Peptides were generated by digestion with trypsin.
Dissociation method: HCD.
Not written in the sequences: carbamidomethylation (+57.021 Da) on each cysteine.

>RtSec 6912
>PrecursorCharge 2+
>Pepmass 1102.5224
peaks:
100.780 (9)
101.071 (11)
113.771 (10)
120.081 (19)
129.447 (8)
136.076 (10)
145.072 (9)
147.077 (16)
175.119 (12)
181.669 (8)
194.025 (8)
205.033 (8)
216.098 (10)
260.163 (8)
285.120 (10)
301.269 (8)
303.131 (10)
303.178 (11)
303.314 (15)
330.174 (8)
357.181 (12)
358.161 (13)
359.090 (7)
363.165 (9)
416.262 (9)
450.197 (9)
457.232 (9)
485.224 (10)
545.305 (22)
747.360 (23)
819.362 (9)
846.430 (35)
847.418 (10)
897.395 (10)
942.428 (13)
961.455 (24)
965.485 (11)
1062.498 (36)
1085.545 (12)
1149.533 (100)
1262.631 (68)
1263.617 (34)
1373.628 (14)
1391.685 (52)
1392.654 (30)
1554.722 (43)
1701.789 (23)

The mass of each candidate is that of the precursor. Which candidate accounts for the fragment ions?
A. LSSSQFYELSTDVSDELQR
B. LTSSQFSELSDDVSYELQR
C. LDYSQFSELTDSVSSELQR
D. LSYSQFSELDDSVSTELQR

A, LSSSQFYELSTDVSDELQR.

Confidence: 99%
Fragment matches: 1149.533 y10, 1262.631 y11, 1554.722 y13, 1062.498 y9, 846.430 y7, 961.455 y8, 1701.789 y14, 747.360 y6, 545.305 y4, 120.081 imm(F), 358.161 internal DEL, 942.428 b8, 357.181 b4-H2O, 175.119 y1, 101.071 imm(Q), 303.178 y2, 216.098 internal SQ, 303.131 internal SSQ, 285.120 internal SSQ-H2O, 136.076 imm(Y), 450.197 internal SSQF, 416.262 y3, 363.165 internal SQF, 260.163 a3